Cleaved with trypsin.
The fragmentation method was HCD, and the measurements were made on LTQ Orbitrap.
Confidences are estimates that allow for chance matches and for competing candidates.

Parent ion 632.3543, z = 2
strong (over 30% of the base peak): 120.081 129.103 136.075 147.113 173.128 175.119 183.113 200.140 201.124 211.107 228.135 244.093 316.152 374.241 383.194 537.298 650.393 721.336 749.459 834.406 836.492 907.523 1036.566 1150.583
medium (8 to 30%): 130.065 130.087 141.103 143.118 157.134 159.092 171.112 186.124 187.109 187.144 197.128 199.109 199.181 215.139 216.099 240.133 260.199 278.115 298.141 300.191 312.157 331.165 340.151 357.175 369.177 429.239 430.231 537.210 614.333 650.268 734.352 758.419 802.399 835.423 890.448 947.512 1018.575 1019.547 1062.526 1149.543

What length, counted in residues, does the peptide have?
Residue count: 11.

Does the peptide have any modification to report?
No modification to report.

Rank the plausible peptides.
LNEASVLYNLK
Confidence: 99%

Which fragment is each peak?
mz,ion
228.14,b2
836.49,y7
907.52,y8
136.08,imm Y
1036.57,y9
211.11,b2-NH3
537.30,y4
650.39,y5
129.10,y1-H2O
147.11,y1
244.09,internal NE
200.14,a2
749.46,y6
374.24,y3
357.18,b3
340.15,b3-NH3
130.09,y1-NH3
216.10,internal NE-CO
890.45,b8
187.11,internal SV
1018.58,y9-H2O
278.12,internal YN
260.20,y2
1019.55,y9-NH3
300.19,internal SVL

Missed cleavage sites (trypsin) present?
Missed cleavages: none.

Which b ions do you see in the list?
b2, b3 and b8.

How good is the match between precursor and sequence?
That is an error of +5.5 ppm, since the calculated m/z is 632.3508.